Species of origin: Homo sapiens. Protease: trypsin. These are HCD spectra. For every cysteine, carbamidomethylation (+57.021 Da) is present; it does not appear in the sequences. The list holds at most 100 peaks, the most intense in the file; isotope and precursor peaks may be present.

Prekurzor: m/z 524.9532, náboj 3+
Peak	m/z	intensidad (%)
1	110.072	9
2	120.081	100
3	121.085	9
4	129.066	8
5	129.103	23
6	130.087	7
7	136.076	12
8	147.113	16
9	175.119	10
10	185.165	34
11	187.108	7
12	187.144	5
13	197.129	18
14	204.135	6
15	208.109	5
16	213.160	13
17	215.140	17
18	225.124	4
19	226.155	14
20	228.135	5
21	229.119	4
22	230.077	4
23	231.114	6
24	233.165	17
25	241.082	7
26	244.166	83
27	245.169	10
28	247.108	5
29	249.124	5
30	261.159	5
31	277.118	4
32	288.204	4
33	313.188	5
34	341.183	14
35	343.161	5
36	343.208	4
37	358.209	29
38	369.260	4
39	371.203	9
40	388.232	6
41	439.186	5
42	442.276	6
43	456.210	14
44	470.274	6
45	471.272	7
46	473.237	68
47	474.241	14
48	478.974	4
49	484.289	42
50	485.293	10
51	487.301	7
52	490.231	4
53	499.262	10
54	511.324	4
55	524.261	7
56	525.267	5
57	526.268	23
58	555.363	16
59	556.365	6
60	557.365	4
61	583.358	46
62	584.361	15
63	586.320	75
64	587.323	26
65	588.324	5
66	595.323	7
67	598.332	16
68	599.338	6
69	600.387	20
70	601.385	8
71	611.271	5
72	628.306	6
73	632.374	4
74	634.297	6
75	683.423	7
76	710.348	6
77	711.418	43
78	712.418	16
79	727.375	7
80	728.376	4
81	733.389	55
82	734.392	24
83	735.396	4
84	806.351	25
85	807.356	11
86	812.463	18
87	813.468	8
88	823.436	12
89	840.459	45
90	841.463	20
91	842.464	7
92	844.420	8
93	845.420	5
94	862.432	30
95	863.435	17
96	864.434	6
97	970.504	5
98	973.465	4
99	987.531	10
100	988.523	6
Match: IVRDVQEFIDNPK (99%)
Monoisotopic mass: 1571.8308 Da; Precursor error: +4.5 ppm; Explained intensity: 77%; Cleavages seen: 11 of 12; Order not shown by the fragments: I1-V2
Explained peaks: 147.11 = y1; 244.17 = y2; 358.21 = y3; 473.24 = y4; 586.32 = y5; 733.39 = y6; 862.43 = y7; 213.16 = b2; 369.26 = b3; 484.29 = b4; 583.36 = b5; 711.42 = b6; 840.46 = b7; 987.53 = b8; 129.10 = y1-H2O; 130.09 = y1-NH3; 226.16 = y2-H2O; 341.18 = y3-NH3; 456.21 = y4-NH3; 844.42 = y7-H2O; 973.47 = y8-NH3; 823.44 = b7-NH3; 970.50 = b8-NH3; 185.17 = a2; 555.36 = a5; 683.42 = a6; 812.46 = a7; 228.14 = int(VQ); 229.12 = int(ID); 230.08 = int(DN); 233.17 = int(FI-CO); 249.12 = int(EF-CO); 261.16 = int(FI); 277.12 = int(EF); 343.16 = int(DVQ); 371.20 = int(VRD); 470.27 = int(VRDV); 490.23 = int(FIDN); 499.26 = int(RDVQ); 120.08 = imm(F); 121.09 = imm(F) M+1; 245.17 = y2 M+1; 474.24 = y4 M+1; 485.29 = b4 M+1; 556.37 = a5 M+1; 557.37 = a5 M+2; 584.36 = b5 M+1; 587.32 = y5 M+1; 588.32 = y5 M+2; 712.42 = b6 M+1; 734.39 = y6 M+1; 735.40 = y6 M+2; 813.47 = a7 M+1; 841.46 = b7 M+1; 842.46 = b7 M+2; 845.42 = y7-H2O M+1; 863.44 = y7 M+1; 864.43 = y7 M+2